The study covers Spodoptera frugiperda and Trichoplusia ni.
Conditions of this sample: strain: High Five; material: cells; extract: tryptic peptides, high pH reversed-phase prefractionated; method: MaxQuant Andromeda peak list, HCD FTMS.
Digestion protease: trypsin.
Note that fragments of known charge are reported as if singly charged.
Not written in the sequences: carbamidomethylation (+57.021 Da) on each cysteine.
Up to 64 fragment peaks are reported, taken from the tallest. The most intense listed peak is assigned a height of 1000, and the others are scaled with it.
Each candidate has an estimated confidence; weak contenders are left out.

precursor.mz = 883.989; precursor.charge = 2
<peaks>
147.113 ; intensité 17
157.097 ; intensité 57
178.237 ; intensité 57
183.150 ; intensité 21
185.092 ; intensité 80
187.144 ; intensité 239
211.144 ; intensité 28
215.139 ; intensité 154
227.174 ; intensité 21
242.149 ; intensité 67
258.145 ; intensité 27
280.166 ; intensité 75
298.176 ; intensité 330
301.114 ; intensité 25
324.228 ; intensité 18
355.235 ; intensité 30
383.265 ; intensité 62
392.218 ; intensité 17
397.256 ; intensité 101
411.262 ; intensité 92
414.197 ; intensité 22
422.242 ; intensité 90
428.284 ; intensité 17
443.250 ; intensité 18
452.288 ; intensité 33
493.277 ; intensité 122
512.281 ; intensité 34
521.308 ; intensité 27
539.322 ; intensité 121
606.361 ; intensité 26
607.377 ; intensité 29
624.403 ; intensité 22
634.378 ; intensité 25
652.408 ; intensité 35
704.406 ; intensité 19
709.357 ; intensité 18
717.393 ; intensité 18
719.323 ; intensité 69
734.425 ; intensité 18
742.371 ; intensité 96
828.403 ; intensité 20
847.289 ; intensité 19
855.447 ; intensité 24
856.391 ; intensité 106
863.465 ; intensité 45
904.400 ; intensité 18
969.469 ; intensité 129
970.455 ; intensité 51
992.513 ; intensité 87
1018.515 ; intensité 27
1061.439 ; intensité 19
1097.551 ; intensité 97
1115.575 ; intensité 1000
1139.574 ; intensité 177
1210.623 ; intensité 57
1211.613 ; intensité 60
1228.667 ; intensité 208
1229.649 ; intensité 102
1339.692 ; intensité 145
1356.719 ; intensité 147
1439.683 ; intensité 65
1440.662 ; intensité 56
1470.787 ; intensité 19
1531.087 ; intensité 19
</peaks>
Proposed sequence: SPLLQLPYITEDHLK
Match confidence: very high, 99%
Mods: none
Molecular formula: C82H131N19O24
Theoretical neutral mass: 1765.9614 Da
Backbone bonds with an ion: 11 of 14
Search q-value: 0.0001
Observed mass: 1765.963 Da
Ions assigned:
<peaks>
147.113 ; intensité 17 (y1)
157.097 ; intensité 57 (a2)
178.237 ; intensité 57 (unknown)
183.150 ; intensité 21 (internal PL-CO)
185.092 ; intensité 80 (b2)
187.144 ; intensité 239 (internal IT-CO)
211.144 ; intensité 28 (internal PL)
215.139 ; intensité 154 (internal IT)
227.174 ; intensité 21 (internal LL)
242.149 ; intensité 67 (internal LQ)
258.145 ; intensité 27 (unknown)
280.166 ; intensité 75 (b3-H2O)
298.176 ; intensité 330 (b3)
301.114 ; intensité 25 (unknown)
324.228 ; intensité 18 (internal PLL)
355.235 ; intensité 30 (internal LLQ)
383.265 ; intensité 62 (a4)
392.218 ; intensité 17 (unknown)
397.256 ; intensité 101 (y3)
411.262 ; intensité 92 (b4)
414.197 ; intensité 22 (unknown)
422.242 ; intensité 90 (unknown)
428.284 ; intensité 17 (unknown)
443.250 ; intensité 18 (unknown)
452.288 ; intensité 33 (internal PLLQ)
493.277 ; intensité 122 (unknown)
512.281 ; intensité 34 (y4)
521.308 ; intensité 27 (b5-H2O)
539.322 ; intensité 121 (b5)
606.361 ; intensité 26 (unknown)
607.377 ; intensité 29 (unknown)
624.403 ; intensité 22 (unknown)
634.378 ; intensité 25 (unknown)
652.408 ; intensité 35 (b6)
704.406 ; intensité 19 (unknown)
709.357 ; intensité 18 (unknown)
717.393 ; intensité 18 (unknown)
719.323 ; intensité 69 (internal PYITED)
734.425 ; intensité 18 (unknown)
742.371 ; intensité 96 (y6)
828.403 ; intensité 20 (unknown)
847.289 ; intensité 19 (unknown)
855.447 ; intensité 24 (y7)
856.391 ; intensité 106 (unknown)
863.465 ; intensité 45 (unknown)
904.400 ; intensité 18 (unknown)
969.469 ; intensité 129 (unknown)
970.455 ; intensité 51 (unknown)
992.513 ; intensité 87 (unknown)
1018.515 ; intensité 27 (y8)
1061.439 ; intensité 19 (unknown)
1097.551 ; intensité 97 (y9-H2O)
1115.575 ; intensité 1000 (y9)
1139.574 ; intensité 177 (unknown)
1210.623 ; intensité 57 (y10-H2O)
1211.613 ; intensité 60 (y10-NH3)
1228.667 ; intensité 208 (y10)
1229.649 ; intensité 102 (unknown)
1339.692 ; intensité 145 (y11-NH3)
1356.719 ; intensité 147 (y11)
1439.683 ; intensité 65 (unknown)
1440.662 ; intensité 56 (unknown)
1470.787 ; intensité 19 (unknown)
1531.087 ; intensité 19 (unknown)
</peaks>